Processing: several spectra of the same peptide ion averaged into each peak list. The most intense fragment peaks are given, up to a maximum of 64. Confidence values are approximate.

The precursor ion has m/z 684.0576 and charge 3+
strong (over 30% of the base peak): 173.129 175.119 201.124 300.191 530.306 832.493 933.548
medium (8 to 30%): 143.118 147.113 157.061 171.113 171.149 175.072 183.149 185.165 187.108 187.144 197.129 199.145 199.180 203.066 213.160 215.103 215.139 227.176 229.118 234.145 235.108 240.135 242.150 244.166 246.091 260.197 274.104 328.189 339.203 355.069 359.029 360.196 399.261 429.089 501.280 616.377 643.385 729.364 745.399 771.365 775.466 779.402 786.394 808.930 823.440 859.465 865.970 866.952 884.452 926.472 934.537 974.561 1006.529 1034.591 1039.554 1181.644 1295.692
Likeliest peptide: SIVVVSAVNFTTGGPFTILK
Assignment confidence: 99%
Modified residues: none | Calculated mass: 2049.1510 Da | Backbone bonds with an ion: 12 of 19 | Order not fixed by the main ion series: S1-I2, V5-V8, G14-T17
Matched peaks: 147.113 (y1), 260.197 (y2), 187.144 (y3 2+), 775.466 (y7), 832.493 (y8), 933.548 (y9), 1034.591 (y10), 1181.644 (y11), 1295.692 (y12), 201.124 (b2), 300.191 (b3), 399.261 (b4), 173.129 (a2), 934.537 (y9 isotope)

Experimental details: Organism(s): Escherichia coli. Fragmentation mode: HCD.